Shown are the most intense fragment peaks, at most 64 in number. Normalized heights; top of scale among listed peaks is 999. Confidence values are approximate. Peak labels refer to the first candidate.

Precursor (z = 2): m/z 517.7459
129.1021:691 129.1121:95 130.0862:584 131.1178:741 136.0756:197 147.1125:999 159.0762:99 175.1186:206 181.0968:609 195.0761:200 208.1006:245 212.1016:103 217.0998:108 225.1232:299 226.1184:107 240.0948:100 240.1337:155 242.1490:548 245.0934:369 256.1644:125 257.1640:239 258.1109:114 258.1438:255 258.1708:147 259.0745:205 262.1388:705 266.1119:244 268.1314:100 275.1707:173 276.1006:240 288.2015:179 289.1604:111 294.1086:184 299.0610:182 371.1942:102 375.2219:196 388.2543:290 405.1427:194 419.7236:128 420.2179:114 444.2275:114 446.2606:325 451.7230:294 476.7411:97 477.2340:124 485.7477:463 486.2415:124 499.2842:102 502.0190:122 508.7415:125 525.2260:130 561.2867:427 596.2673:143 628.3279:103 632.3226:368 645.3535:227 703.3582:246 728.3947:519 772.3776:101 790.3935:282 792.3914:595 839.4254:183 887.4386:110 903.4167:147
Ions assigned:
| m/z | ion |
|---|---|
| 147.1125 | y_1 +K |
| 262.1388 | y_2 +D |
| 375.2219 | y_3 +I |
| 446.2606 | y_4 +A |
| 561.2867 | y_5 +N[Deamidated] |
| 632.3226 | y_6 +A |
| 703.3582 | y_7 +A |
| 790.3935 | y_8 +S |
| 887.4386 | y_9 +P |
| 444.2275 | y_9²⁺ |
| 245.0934 | b_2 +M[Oxidation]P |
| 129.1021 | y_1-H2O |
| 130.0862 | y_1-NH3 |
| 772.3776 | y_8-H2O |
| 181.0968 | b_2-CH4SO |
| 525.2260 | b_6-CH4SO |
| 596.2673 | b_7-CH4SO |
| 217.0998 | a_2 |
| 485.7477 | precursor-CH4SO²⁺ |
| 508.7415 | precursor-H2O²⁺ |
| 371.1942 | internal AN[Deamidated]AI |
Best hit: M[Oxidation]PSAAN[Deamidated]AIDK
Est. probability: 99%
Monoisotopic mass: 1033.4750 Da
Share of listed intensity explained: 45%
Backbone bonds with an ion: 9 of 9
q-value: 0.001
Precursor neutral mass: 1033.477 Da

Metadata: Protease: trypsin. Tandem mass spectra were obtained on Q Exactive by means of HCD fragmentation.